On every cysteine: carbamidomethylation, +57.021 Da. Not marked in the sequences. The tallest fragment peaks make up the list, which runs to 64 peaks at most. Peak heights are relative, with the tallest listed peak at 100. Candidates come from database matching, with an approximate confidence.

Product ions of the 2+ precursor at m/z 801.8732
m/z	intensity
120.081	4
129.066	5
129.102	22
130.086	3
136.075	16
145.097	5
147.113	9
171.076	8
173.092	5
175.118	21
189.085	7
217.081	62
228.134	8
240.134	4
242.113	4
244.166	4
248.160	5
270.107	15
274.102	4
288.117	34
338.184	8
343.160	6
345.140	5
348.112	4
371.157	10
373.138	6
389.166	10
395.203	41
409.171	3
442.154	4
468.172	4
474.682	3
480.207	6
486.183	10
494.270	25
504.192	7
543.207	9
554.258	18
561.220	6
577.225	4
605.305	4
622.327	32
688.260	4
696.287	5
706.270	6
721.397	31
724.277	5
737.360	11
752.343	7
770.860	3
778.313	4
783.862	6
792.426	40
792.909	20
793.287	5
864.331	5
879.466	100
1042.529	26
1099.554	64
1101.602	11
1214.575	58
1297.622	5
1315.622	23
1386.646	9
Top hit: TDATDGYSAVQVGYR (almost certain)
Chemical formula: C68H103N19O26
Monoisotopic mass: 1601.7322 Da
Error: -0.2 ppm
Matched intensity: 76%
Annotation: 136.08 = imm Y; 145.10 = internal-AT-CO; 173.09 = internal-AT; 175.12 = y1; 189.09 = a2; 217.08 = b2; 228.13 = internal-VQ; 270.11 = b3-H2O; 274.10 = internal-TDG; 288.12 = b3; 338.18 = y2; 345.14 = internal-ATDG; 371.16 = b4-H2O; 389.17 = b4; 395.20 = y3; 486.18 = b5-H2O; 494.27 = y4; 504.19 = b5; 543.21 = b6-H2O; 605.31 = y5-NH3; 622.33 = y5; 706.27 = b7-H2O; 721.40 = y6; 724.28 = b7; 792.43 = y7; 864.33 = b9-H2O; 879.47 = y8; 1042.53 = y9; 1099.55 = y10; 1214.58 = y11; 1297.62 = y12-H2O; 1315.62 = y12

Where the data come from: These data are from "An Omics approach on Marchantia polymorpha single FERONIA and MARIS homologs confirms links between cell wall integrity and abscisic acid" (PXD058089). Sample from Marchantia polymorpha. Experimental condition: run type: fraction series; material: thallus with rhizoids; pooled conditions: Tak-1, Tak-2, Mpfer-1, Mpmri-1; extract: strong cation exchange fractionation; fraction: SCX fraction 5. Digestion protease: trypsin. Instrument used: Q Exactive Plus. Fragmentation used: HCD.